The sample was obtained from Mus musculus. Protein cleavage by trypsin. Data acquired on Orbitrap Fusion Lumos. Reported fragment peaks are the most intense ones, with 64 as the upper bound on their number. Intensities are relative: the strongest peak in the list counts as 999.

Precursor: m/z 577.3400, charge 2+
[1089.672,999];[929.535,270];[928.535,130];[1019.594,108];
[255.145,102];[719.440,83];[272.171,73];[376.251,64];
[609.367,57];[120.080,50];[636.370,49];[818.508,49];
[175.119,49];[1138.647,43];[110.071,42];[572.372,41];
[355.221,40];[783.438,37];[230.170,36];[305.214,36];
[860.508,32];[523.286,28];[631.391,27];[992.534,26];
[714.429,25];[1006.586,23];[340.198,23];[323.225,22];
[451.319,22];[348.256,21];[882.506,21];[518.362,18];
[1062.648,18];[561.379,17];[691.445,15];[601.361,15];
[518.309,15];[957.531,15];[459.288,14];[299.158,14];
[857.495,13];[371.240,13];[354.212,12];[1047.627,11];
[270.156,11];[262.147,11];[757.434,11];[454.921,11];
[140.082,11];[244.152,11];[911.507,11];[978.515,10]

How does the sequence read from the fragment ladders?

Converting the precursor at m/z 577.3400 (2+) to neutral mass gives 1152.665 Da.

Stepping through the y ions from the C-terminus, beginning from water plus a proton (19.018):
y1 175.119: +156.101 = R
y2 272.171: +97.052 = P
y3 371.240: +99.069 = V
y4 518.309: +147.069 = F
y5 631.391: +113.082 = L/I
Spacing between the final y ion and MH+: 522.28 = a gap that could be A + M(+15.99), or M + S, after taking off the terminal +304.21

The b series goes from the N-terminus, and its starting value is a proton (1.007):
b1 376.251: +375.244 = A with the terminal +304.21
b2 523.286: +147.035 = M(+15.99)
b3 636.370: +113.084 = L/I
b4 783.438: +147.068 = F
b5 882.506: +99.068 = V
From the last b ion to the whole peptide (MH+, less water): 253.16 = a gap that could be P + R

The peptide matched here is (tmtpro)-AM(ox)LFVPR; its mass is calculated as 1152.665 Da. The masses do not tell L from I, so that choice is not read from the ladders.

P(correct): 99%
Peak annotations: 120.080 = immonium F, 175.119 = y1, 255.145 = y2-NH3, 272.171 = y2, 305.214 = whole tag, 348.256 = a1, 354.212 = y3-NH3, 371.240 = y3, 376.251 = b1, 459.288 = b2-CH4SO, 518.309 = y4, 523.286 = b2, 572.372 = b3-CH4SO, 631.391 = y5, 636.370 = b3, 714.429 = y6-CH4SO, 719.440 = b4-CH4SO, 783.438 = b4, 818.508 = b5-CH4SO, 882.506 = b5